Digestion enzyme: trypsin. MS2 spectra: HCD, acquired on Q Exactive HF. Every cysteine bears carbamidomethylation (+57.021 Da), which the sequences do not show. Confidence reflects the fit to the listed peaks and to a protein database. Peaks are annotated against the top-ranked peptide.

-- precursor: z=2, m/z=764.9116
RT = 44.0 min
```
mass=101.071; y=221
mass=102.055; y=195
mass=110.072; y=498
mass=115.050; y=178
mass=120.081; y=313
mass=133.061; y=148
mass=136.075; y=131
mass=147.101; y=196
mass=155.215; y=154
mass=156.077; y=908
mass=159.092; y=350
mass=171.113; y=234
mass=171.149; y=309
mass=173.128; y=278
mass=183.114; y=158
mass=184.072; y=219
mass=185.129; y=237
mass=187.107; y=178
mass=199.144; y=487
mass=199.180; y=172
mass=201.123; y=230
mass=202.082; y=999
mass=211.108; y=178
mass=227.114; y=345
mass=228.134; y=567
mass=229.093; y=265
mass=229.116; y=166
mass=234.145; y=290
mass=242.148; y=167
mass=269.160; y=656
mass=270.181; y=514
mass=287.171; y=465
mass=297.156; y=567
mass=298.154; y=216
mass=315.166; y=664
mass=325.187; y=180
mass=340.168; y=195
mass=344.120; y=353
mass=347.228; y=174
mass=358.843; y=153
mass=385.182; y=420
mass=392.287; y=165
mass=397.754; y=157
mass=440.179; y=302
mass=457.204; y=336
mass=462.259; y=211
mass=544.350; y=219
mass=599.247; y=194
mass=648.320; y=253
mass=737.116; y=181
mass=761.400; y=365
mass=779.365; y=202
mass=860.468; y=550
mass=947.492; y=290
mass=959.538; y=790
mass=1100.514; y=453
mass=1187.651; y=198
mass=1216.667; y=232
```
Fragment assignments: 234.145 y2 | 347.228 y3 | 462.259 y4 | 648.320 y6 | 761.400 y7 | 860.468 y8 | 959.538 y9 | 1187.651 y11 | 228.134 b2 | 457.204 b4 | 211.108 b2-NH3 | 440.179 b4-NH3 | 344.120 int. NND
Proposed peptides: {"INNDIVVLDADLSK": 0.99}
Modified residues: none; Chemical formula: C66H113N17O24; Error: -3.8 ppm; Share of listed intensity explained: 25%; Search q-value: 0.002